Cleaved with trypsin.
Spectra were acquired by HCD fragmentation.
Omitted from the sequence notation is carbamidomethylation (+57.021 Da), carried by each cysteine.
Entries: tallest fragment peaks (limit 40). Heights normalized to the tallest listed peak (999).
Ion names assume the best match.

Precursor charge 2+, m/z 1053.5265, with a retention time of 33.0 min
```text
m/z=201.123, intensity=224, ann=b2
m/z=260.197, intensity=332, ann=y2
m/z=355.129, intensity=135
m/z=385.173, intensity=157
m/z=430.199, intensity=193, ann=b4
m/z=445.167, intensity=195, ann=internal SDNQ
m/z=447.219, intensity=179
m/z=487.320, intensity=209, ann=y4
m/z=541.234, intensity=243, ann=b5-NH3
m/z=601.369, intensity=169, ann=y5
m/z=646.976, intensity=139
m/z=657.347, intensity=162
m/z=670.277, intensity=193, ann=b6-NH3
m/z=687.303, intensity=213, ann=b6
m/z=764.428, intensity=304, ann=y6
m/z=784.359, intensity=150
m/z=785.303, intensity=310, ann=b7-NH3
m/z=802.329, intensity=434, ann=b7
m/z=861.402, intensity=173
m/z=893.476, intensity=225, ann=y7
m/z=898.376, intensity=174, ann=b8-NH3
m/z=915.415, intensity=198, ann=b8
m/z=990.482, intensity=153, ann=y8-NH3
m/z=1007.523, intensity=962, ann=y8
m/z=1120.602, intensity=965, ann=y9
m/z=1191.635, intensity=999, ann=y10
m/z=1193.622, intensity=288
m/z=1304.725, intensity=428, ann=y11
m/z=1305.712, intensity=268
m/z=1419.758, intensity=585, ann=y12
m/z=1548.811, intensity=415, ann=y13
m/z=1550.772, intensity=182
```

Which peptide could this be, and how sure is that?
LSDNQEDLALNEYNNIIK 0.99